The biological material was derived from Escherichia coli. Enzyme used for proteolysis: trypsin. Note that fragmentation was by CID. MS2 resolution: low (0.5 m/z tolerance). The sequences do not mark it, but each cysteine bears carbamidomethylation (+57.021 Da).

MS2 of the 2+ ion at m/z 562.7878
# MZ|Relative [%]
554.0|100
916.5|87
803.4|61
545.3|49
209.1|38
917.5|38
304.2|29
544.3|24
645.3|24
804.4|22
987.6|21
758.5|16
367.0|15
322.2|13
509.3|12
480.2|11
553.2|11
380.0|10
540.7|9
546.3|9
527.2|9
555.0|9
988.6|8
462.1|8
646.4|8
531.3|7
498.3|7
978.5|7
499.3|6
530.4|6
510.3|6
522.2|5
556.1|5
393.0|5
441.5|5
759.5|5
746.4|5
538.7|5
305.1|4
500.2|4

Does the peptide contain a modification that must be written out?
No, none to report.

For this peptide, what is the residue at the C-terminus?
That is lysine (K).

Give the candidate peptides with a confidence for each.
HAIGTPASQDK (very high)

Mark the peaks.
209.1  b2
304.2  b3-H2O
322.2  b3
462.1  b5-H2O
480.2  b5
530.4  y5-H2O
531.3  y5-NH3
554.0  prec-H2O²⁺
645.3  y6
646.4  y6 isotope
746.4  y7
803.4  y8
804.4  y8 isotope
916.5  y9
917.5  y9 isotope
978.5  b10
987.6  y10
988.6  y10 isotope

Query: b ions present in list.
b2, b3, b5 and b10.

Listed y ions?
y6, y7, y8, y9 and y10.